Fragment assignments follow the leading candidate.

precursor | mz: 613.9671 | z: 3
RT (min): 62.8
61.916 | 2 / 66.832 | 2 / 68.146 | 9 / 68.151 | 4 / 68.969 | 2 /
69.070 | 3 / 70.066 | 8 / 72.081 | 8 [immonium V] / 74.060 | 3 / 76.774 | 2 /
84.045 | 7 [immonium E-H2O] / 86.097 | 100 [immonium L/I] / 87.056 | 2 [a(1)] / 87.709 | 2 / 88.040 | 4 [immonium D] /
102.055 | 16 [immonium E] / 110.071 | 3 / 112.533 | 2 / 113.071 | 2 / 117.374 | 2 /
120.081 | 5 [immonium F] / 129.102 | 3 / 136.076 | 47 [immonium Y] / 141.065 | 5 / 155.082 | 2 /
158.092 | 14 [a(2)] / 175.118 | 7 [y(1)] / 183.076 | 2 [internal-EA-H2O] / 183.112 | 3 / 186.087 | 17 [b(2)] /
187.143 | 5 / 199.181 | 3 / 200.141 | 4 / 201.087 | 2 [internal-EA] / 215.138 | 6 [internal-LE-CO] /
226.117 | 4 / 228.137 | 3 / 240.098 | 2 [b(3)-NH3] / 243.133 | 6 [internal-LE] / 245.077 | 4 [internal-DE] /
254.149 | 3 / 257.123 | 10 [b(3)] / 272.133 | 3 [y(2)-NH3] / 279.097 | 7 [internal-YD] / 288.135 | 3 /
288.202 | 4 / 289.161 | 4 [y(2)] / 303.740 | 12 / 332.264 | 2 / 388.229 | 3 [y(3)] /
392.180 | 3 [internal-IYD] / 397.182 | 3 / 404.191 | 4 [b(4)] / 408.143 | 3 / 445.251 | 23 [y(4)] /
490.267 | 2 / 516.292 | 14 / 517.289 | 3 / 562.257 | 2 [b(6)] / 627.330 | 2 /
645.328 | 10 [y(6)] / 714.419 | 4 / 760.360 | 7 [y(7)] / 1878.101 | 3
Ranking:
1. NAAFSALEIYDEAGVNR: high, 99%
Molecular formula: C80H122N22O28
Theoretical neutral mass: 1838.8799 Da
Precursor error: -0.2 ppm
Share of listed intensity explained: 71%
Bonds covered: 10 of 16
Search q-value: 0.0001
Source protein: Glucose-6-phosphate 1-dehydrogenase (zwf, A0ABN9YYD4)
Precursor neutral mass: 1838.879 Da
Order not fixed by the main ion series: N1-A2, S5-A6, L7-Y10, E12-A13

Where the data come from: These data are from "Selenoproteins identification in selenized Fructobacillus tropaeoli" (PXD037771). The sample was obtained from Fructobacillus tropaeoli. The digestion used trypsin. Instrument = Q Exactive HF; fragmentation = HCD.